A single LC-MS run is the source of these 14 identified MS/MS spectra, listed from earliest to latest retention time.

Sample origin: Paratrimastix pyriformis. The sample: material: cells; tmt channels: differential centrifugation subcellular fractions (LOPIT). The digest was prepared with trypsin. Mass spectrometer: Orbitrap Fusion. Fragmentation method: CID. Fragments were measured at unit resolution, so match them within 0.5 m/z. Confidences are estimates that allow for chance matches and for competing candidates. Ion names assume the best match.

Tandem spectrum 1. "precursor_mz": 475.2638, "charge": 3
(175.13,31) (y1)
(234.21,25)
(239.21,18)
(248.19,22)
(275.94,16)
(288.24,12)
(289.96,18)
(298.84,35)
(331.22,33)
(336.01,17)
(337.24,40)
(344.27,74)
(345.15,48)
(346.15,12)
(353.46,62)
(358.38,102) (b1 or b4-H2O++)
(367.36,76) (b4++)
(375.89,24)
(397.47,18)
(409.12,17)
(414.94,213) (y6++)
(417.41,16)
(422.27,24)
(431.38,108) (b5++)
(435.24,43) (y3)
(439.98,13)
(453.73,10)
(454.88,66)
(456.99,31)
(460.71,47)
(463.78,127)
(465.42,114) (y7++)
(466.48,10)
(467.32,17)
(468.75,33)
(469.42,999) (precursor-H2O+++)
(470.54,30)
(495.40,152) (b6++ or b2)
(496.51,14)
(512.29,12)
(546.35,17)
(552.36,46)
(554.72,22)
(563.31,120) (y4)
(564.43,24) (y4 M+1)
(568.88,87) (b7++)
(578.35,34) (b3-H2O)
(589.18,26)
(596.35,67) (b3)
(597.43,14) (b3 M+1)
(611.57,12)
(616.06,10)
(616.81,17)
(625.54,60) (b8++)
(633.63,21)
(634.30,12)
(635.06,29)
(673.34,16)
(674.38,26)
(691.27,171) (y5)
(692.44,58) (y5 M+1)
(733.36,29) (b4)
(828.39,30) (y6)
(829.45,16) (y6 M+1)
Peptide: (+229.16)-QHTHQQFLR
Confidence in the match: 0.99
Calculated mass: 1422.7683 Da
Error: +0.9 ppm
Backbone bonds with an ion: 7 of 8
From protein: Uncharacterized protein (PAPYR_3497, A0ABQ8UMQ0)
Neutral mass: 1422.770 Da
Order not fixed by the main ion series: Q1-H2

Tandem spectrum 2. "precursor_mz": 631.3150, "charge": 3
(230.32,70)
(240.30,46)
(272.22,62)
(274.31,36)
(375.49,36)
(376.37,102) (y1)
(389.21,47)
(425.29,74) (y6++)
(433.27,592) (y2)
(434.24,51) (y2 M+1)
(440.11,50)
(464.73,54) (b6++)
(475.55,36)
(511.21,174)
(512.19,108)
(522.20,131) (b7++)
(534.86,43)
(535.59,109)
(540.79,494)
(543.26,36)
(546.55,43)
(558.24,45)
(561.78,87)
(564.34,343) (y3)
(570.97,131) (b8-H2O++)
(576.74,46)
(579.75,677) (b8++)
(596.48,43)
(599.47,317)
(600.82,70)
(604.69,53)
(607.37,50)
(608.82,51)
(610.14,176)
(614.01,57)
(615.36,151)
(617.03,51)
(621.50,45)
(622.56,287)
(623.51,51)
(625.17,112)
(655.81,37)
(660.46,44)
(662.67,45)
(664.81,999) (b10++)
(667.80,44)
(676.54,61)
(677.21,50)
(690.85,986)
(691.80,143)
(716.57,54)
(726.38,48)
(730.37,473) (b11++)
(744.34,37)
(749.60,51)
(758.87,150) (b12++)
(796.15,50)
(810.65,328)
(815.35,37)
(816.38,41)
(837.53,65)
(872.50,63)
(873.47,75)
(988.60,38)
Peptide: (+229.16)-HSVEMDDDVAMGK(+229.16)
Confidence in the match: 0.99
Calculated mass: 1890.9221 Da
Error: +0.5 ppm
Backbone bonds with an ion: 6 of 12
From protein: GTPase LSG1-2 (PAPYR_4945, A0ABQ8UIU6)
Neutral mass: 1890.923 Da
Order not fixed by the main ion series: H1-D6, V9-A10

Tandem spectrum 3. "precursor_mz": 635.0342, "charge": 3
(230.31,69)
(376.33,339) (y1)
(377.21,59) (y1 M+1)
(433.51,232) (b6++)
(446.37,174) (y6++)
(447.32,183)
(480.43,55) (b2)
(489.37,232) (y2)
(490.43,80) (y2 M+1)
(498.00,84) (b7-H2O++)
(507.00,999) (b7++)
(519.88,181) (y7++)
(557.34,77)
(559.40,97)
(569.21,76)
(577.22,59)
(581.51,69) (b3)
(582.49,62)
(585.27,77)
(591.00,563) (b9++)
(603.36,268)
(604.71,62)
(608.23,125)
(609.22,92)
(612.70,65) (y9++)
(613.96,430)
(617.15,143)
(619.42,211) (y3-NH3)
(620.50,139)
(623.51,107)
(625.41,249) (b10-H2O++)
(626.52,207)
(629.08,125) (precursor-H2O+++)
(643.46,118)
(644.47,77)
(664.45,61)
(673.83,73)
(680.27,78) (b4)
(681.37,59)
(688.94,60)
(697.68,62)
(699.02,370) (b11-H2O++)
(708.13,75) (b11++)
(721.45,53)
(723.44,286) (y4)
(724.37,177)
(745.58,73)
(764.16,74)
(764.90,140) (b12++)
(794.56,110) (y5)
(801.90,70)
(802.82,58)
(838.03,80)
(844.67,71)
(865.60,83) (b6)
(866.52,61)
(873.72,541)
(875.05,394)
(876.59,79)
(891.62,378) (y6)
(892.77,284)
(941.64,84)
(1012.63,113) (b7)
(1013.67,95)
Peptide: (+229.16)-LHTVGQM(+15.99)PASFIK(+229.16)
Confidence in the match: 0.99
Calculated mass: 1902.0803 Da
Error: +0.3 ppm
Backbone bonds with an ion: 9 of 12
From protein: Nucleolar protein 16 (PAPYR_10431, A0ABQ8U613)
Neutral mass: 1902.081 Da
Order not fixed by the main ion series: L1-H2, G5-Q6, S10-F11

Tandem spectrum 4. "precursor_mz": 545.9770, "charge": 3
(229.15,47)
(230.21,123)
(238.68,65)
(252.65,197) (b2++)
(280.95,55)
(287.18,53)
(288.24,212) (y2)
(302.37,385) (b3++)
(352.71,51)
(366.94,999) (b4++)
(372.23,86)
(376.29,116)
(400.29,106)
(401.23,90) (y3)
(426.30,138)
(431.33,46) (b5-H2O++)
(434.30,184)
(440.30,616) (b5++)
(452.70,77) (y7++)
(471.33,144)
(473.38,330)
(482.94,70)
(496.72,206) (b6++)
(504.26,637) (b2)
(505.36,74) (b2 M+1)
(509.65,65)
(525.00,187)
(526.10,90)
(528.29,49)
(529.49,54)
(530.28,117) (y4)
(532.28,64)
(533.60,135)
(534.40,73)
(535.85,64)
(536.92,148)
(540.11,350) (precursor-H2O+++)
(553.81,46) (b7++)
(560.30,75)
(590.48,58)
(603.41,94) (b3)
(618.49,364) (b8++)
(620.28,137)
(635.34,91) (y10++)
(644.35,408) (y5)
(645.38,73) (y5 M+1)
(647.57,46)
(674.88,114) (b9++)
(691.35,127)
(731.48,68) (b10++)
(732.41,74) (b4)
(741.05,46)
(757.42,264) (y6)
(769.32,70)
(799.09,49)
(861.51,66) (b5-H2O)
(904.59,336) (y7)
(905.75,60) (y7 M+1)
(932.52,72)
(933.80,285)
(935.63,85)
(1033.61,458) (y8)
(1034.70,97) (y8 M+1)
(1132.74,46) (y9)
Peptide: (+229.16)-HHVEFLNELLR
Confidence in the match: 0.99
Calculated mass: 1634.9096 Da
Error: -0.2 ppm
Backbone bonds with an ion: 10 of 10
From protein: RNA helicase (PAPYR_9742, A0ABQ8U7N6)
Neutral mass: 1634.909 Da
Order not fixed by the main ion series: none

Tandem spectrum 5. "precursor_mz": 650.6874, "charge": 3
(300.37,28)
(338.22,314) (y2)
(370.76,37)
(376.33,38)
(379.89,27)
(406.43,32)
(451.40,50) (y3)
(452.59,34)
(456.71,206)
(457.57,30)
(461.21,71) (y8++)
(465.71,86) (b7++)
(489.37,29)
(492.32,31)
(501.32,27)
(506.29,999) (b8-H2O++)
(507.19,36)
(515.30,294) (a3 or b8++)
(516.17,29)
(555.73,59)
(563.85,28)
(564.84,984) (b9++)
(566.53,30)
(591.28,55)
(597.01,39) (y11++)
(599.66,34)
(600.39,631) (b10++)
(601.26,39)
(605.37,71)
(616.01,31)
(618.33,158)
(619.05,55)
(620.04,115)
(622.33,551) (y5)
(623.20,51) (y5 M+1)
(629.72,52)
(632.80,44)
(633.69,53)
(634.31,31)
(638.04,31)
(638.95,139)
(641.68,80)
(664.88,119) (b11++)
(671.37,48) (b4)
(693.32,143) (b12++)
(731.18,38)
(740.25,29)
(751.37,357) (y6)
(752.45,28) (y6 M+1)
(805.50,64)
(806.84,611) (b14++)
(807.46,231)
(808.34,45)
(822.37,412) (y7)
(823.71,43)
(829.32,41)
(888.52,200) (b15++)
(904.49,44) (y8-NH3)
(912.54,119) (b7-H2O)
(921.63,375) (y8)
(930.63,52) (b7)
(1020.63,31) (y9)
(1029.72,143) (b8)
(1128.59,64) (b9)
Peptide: (+229.16)-IAEQSATVVAEGNLYR
Confidence in the match: 0.99
Calculated mass: 1949.0421 Da
Error: -0.9 ppm
Backbone bonds with an ion: 11 of 15
From protein: Protein kinase domain-containing protein (PAPYR_9454, A0ABQ8U8A8)
Neutral mass: 1949.040 Da
Order not fixed by the main ion series: I1-Q4, A6-T7

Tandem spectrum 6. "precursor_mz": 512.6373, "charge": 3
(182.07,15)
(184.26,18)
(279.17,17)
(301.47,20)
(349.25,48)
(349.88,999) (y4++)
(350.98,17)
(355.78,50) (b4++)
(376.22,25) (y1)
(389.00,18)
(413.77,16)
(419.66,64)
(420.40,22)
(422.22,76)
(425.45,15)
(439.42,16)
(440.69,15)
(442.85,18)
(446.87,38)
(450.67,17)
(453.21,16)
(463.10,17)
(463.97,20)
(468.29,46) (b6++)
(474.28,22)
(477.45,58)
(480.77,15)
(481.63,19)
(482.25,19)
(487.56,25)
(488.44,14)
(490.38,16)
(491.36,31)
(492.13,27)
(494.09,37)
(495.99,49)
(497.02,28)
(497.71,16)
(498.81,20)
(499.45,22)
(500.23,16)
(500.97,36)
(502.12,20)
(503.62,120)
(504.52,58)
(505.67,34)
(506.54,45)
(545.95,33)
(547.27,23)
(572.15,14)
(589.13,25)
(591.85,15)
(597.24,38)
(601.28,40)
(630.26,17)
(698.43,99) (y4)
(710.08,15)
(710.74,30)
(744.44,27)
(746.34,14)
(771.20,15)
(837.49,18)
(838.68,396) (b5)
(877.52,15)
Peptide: (+229.16)-GYFLQPPQK(+229.16)
Confidence in the match: 0.99
Calculated mass: 1534.8913 Da
Error: -0.8 ppm
Backbone bonds with an ion: 4 of 8
From protein: Membrane carrier 4 (PAPYR_9238, M4QWA2)
Neutral mass: 1534.890 Da
Order not fixed by the main ion series: G1-L4, P7-Q8

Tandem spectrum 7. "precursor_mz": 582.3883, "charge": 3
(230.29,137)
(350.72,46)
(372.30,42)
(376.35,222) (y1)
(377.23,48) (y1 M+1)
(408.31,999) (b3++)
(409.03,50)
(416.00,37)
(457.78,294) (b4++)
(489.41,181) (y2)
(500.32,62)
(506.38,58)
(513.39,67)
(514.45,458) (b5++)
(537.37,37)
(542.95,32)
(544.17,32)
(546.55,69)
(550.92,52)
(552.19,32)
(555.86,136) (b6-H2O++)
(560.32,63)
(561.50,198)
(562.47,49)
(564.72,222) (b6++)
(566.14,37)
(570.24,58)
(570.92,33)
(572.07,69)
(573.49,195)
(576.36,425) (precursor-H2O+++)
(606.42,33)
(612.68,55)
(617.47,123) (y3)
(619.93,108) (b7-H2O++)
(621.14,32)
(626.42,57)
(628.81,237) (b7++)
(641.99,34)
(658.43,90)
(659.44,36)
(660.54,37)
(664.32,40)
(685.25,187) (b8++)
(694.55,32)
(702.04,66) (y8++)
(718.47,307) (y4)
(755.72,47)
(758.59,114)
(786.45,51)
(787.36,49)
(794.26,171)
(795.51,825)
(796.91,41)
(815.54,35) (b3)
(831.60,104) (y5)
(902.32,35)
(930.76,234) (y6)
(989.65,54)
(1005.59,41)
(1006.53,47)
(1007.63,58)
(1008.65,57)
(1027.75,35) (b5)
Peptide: (+229.16)-IK(+229.16)DVLTQLK(+229.16)
Confidence in the match: 0.99
Calculated mass: 1744.1431 Da
Error: -0.0 ppm
Backbone bonds with an ion: 7 of 8
From protein: E3 ubiquitin-protein ligase (PAPYR_2311, A0ABQ8UQ38)
Neutral mass: 1744.143 Da
Order not fixed by the main ion series: K2-D3

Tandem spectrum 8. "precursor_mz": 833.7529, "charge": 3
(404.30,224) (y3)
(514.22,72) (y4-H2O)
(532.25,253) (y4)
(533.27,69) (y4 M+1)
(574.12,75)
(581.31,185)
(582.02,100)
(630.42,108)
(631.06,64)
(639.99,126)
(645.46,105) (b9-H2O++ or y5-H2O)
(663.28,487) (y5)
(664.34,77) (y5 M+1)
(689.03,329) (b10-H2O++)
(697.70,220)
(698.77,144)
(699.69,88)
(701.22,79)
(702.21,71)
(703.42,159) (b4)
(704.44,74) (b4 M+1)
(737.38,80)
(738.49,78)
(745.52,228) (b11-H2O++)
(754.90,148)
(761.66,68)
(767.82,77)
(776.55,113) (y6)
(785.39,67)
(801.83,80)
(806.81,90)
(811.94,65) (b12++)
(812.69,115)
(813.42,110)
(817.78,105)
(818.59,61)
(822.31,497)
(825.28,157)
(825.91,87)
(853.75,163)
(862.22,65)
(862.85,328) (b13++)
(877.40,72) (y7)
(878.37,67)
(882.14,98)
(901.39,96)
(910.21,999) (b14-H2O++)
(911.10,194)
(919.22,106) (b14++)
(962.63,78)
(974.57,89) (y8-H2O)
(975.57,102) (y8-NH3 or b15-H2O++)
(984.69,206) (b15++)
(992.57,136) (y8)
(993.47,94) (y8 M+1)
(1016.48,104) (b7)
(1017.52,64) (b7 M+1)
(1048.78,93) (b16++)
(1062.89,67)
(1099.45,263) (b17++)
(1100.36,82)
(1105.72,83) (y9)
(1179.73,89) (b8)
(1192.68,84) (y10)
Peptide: (+229.16)-VIM(+15.99)NPDTYQSLDTLMQTQR
Confidence in the match: 0.99
Calculated mass: 2498.2348 Da
Error: +0.8 ppm
Backbone bonds with an ion: 12 of 18
From protein: Uncharacterized protein (PAPYR_4690, A0ABQ8UJJ0)
Neutral mass: 2498.237 Da
Order not fixed by the main ion series: V1-N4, P5-T7, Q18-R19

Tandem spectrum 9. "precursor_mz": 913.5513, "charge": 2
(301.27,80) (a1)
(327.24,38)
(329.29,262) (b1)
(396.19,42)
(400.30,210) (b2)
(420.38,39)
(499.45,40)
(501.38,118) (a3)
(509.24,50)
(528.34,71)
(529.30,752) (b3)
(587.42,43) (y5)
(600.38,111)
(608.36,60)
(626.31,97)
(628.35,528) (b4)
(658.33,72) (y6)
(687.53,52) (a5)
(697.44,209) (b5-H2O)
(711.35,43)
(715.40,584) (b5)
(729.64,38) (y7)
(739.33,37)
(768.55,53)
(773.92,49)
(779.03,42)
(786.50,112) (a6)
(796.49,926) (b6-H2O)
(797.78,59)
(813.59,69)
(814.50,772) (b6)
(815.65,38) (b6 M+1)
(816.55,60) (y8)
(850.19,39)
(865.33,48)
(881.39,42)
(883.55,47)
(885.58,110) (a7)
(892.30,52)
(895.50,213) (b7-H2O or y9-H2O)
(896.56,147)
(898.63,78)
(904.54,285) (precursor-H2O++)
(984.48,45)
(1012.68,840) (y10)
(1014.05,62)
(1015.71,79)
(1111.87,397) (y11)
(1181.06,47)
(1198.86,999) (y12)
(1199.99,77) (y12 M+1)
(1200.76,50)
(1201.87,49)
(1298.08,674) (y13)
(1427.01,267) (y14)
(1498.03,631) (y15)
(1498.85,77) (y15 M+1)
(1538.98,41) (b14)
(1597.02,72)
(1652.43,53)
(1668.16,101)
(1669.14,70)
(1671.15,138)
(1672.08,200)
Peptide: (+229.16)-VAEVSVVPSAASLVIR
Confidence in the match: 0.99
Calculated mass: 1825.0876 Da
Error: +0.3 ppm
Backbone bonds with an ion: 11 of 15
From protein: 60S ribosomal protein L12-A (PAPYR_9600, A0ABQ8UAS1)
Neutral mass: 1825.088 Da
Order not fixed by the main ion series: V7-P8, S12-V14, I15-R16

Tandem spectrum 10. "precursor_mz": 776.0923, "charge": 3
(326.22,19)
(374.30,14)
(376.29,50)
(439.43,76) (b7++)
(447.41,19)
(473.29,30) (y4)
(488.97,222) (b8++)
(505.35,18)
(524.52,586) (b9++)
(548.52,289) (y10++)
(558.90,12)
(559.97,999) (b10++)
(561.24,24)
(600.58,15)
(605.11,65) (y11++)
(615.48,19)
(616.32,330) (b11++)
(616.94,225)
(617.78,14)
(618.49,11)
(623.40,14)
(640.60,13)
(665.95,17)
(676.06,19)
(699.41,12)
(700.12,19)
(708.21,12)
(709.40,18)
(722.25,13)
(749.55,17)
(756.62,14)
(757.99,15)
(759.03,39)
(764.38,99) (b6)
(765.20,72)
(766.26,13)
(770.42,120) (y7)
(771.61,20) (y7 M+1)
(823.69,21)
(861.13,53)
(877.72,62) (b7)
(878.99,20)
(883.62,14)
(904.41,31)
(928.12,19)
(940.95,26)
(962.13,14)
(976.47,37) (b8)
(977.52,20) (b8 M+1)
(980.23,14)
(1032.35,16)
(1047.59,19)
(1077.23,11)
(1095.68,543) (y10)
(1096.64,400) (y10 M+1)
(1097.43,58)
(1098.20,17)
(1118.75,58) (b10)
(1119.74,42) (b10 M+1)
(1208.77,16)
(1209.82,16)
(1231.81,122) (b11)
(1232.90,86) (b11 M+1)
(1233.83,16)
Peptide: (+229.16)-GSFAGDLVAALPDLPAEVAQR
Confidence in the match: 0.99
Calculated mass: 2325.2532 Da
Error: +0.8 ppm
Backbone bonds with an ion: 8 of 20
From protein: Myb-like domain-containing protein (PAPYR_1903, A0ABQ8UVJ3)
Neutral mass: 2325.255 Da
Order not fixed by the main ion series: G1-D6, P12-L14, P15-E17, V18-R21

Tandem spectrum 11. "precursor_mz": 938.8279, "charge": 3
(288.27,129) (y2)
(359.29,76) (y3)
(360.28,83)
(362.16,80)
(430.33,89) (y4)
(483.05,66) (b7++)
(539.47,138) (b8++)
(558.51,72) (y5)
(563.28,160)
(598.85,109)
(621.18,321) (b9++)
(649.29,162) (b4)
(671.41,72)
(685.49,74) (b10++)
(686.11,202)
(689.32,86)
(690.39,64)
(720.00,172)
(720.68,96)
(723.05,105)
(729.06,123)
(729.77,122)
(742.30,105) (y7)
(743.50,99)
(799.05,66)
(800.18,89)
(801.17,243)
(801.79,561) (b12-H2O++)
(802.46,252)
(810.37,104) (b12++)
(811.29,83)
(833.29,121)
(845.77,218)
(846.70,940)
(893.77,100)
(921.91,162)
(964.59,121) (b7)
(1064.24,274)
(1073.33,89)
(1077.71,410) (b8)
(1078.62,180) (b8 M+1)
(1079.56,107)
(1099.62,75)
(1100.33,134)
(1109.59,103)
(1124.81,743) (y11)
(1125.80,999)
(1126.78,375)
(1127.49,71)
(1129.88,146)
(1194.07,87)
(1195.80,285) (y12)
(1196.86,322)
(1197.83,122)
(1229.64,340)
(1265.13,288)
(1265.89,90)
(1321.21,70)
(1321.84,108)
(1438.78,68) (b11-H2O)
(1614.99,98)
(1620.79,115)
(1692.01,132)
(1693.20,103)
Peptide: (+229.16)-FGSQPFALYESYAPADVALQAALR
Confidence in the match: 0.99
Calculated mass: 2813.4591 Da
Error: +1.0 ppm
Backbone bonds with an ion: 12 of 23
From protein: E3 ubiquitin-protein ligase (PAPYR_3188, A0ABQ8UN07)
Neutral mass: 2813.462 Da
Order not fixed by the main ion series: F1-Q4, P5-A7, S11-Y12, P14-V17, A18-L19, L23-R24

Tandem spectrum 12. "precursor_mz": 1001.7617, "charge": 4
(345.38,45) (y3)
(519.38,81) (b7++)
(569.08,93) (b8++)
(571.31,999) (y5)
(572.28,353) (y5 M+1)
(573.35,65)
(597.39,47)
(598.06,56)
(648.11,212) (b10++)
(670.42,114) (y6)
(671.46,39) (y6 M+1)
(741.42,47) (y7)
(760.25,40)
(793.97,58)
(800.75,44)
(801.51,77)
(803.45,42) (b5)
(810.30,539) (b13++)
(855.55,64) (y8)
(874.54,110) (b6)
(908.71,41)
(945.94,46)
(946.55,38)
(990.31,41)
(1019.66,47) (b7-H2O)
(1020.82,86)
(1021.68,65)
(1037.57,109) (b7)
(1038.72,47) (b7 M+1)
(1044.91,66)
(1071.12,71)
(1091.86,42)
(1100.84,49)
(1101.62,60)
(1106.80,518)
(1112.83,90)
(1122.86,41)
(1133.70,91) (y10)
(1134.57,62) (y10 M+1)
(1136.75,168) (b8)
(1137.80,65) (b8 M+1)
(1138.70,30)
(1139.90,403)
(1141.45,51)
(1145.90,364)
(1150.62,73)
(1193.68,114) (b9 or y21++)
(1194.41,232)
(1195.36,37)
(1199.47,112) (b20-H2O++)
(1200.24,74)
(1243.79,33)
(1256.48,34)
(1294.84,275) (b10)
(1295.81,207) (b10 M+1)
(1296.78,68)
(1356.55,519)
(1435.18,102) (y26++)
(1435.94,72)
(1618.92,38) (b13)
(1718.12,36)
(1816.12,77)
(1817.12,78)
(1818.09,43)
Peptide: (+229.16)-LNC(+57.02)GEAYVGTPQVPEENITILETLDYNAVPEGLR
Confidence in the match: 0.90
Calculated mass: 4003.0088 Da
Error: +2.2 ppm
Backbone bonds with an ion: 12 of 33
From protein: Maspardin (PAPYR_4260, A0ABQ8UPT6)
Neutral mass: 4003.018 Da
Order not fixed by the main ion series: L1-E5, G9-T10, P11-V13, P14-L24, D25-Y26, P30-E31, G32-R34

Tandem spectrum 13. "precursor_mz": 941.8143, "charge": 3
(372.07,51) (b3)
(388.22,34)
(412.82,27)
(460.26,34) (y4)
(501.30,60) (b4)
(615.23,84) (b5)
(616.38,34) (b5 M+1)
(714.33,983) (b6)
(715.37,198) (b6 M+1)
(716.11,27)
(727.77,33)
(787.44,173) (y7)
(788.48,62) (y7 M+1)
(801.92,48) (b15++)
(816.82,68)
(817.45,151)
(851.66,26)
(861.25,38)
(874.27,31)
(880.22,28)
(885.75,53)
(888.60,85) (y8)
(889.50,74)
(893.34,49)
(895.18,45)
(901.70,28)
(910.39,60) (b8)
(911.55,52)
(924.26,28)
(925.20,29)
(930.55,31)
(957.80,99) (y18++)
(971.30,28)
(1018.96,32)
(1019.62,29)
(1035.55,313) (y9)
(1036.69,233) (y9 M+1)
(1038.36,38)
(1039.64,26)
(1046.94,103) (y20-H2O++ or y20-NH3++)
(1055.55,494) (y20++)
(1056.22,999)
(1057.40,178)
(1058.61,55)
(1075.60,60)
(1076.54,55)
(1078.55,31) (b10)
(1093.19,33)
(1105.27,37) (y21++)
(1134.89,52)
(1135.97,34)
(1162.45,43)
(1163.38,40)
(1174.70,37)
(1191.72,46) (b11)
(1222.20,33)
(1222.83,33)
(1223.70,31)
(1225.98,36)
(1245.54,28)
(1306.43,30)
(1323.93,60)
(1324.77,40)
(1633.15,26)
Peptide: (+42.01)-AEEENVPVPALPEGQSVFTPMVATLR
Confidence in the match: 0.90
Calculated mass: 2822.4160 Da
Error: +1.8 ppm
Backbone bonds with an ion: 12 of 25
From protein: Glycolipid transfer protein (PAPYR_5931, A0ABQ8UIY4)
Neutral mass: 2822.421 Da
Order not fixed by the main ion series: A1-E3, P7-V8, P9-A10, P12-Q15, S16-V17, P20-V22, A23-R26

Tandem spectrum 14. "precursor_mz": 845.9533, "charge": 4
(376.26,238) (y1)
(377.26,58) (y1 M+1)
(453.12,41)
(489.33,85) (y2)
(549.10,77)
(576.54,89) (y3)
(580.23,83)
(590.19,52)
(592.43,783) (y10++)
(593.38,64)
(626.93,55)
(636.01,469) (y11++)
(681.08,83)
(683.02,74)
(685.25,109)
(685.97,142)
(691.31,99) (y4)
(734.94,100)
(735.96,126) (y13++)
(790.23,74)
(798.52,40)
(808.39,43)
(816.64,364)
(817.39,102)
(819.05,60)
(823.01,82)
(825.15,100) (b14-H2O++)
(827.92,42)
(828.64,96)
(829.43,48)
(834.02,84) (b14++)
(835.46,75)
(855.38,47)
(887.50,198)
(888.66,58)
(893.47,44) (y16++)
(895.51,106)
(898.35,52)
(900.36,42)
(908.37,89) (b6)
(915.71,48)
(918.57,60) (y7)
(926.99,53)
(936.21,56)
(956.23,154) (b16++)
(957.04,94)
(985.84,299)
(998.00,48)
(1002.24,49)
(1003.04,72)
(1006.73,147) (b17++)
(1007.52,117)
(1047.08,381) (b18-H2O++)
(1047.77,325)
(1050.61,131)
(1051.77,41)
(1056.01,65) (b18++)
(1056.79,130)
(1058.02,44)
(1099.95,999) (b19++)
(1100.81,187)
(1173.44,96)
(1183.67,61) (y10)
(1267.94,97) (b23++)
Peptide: (+229.16)-MEAFAEPLSGVFSAMITVSPPAAGVDSIK(+229.16)
Confidence in the match: 0.90
Calculated mass: 3379.7813 Da
Error: +0.8 ppm
Backbone bonds with an ion: 13 of 28
From protein: Uncharacterized protein (PAPYR_4690, A0ABQ8UJJ0)
Neutral mass: 3379.784 Da
Order not fixed by the main ion series: M1-E6, P7-S13, M15-I16, P20-A22, G24-V25